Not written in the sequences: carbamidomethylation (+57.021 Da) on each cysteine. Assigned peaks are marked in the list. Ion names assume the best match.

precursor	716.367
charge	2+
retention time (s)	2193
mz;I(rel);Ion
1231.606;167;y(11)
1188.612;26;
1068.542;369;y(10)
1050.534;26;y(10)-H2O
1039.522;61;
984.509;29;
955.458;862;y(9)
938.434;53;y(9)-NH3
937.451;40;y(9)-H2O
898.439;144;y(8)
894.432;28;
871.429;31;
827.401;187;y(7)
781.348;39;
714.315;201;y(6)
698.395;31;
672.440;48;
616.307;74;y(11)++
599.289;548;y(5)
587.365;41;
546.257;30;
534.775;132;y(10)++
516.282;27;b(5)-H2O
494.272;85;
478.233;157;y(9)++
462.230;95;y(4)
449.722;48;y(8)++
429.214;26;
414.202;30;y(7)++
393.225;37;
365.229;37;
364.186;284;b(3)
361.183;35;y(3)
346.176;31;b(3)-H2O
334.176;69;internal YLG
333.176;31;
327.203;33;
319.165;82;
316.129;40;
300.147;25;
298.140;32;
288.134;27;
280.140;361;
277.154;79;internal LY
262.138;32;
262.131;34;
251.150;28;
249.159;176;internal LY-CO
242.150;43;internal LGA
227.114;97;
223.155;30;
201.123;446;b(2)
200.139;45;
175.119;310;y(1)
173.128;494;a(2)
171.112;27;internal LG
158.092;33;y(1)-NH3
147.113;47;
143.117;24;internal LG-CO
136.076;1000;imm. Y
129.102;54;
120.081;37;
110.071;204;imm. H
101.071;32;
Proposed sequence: SLYLGALDHTADR [0.99]
Calculated mass: 1430.7154 Da; From protein: Angiotensinogen (AGT, P01019); Position in protein: 136-148; Observed mass: 1430.719 Da; Order not shown by the fragments: S1-L2, A11-D12

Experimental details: In terms of species, the sample is from Homo sapiens. Recorded for this sample: clinical group: histologically normal; time: adult; material: lung; extract: basic reversed-phase peptide fractionation; method: basic reversed-phase fractionation, LTQ Orbitrap Velos; fraction: 23. Frag. method: HCD.